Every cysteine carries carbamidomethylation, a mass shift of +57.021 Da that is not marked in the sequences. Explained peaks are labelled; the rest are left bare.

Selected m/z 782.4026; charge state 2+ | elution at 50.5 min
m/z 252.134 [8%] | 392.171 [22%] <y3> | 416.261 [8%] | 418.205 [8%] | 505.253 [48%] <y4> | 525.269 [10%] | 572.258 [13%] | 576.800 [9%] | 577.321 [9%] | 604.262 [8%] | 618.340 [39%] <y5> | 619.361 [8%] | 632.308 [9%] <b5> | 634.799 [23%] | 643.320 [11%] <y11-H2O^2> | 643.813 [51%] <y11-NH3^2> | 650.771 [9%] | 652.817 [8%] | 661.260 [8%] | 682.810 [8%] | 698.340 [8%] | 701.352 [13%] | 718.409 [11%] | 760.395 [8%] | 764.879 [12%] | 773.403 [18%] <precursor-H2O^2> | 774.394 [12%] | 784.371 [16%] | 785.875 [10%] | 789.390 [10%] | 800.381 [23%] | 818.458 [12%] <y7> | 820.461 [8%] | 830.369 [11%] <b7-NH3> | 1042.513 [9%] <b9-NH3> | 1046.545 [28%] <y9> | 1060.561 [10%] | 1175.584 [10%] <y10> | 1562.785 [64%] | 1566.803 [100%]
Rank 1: FIQENNTVIICGR (confidence 99%)
Modifications: only the fixed ones
Theoretical neutral mass: 1562.7875 Da
Neutral mass: 1562.791 Da

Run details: Taxon: Flavobacterium johnsoniae. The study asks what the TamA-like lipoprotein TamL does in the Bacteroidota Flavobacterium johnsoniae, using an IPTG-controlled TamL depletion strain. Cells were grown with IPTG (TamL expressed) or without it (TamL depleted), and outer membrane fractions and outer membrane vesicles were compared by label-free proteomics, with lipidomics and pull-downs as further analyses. The sample: medium: CYE medium. The peptides result from digestion with trypsin. Spectra were acquired on timsTOF Pro.